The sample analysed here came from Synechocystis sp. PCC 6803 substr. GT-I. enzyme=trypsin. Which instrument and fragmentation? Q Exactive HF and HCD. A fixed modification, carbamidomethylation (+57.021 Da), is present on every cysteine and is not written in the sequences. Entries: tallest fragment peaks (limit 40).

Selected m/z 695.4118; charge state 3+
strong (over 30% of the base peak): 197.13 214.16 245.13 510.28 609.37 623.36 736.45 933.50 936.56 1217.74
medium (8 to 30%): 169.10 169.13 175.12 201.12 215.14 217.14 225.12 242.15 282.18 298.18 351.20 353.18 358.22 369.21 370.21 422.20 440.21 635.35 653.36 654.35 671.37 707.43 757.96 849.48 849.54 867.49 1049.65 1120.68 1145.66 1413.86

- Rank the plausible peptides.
  - QLQSLTPVPALSILLPTHR (99%)

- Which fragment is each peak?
  * 510.28 = y(4)
* 1217.74 = y(11)
* 736.45 = y(6)
* 936.56 = y(8)
* 623.36 = y(5)
* 609.37 = y(11)^2
* 197.13 = internal-PV
* 214.16 = a(2)
* 169.13 = internal-PV-CO
* 215.14 = internal-LT
* 169.10 = internal-PA
* 1049.65 = y(9)
* 653.36 = b(6)-H2O
* 242.15 = b(2)
* 282.18 = internal-PAL
* 867.49 = b(8)
* 353.18 = b(3)-NH3
* 1413.86 = y(13)
* 849.48 = b(8)-H2O
* 849.54 = y(7)
* 440.21 = b(4)-NH3
* 757.96 = y(14)^2
* 370.21 = b(3)
* 654.35 = b(6)-NH3
* 671.37 = b(6)
* 1120.68 = y(10)
* 369.21 = internal-PALS
* 175.12 = y(1)
* 707.43 = y(13)^2
* 298.18 = internal-TPV
* 201.12 = internal-SL
* 225.12 = b(2)-NH3

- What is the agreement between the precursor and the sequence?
  Compared with the calculated m/z (695.4124), the error amounts to -0.9 ppm.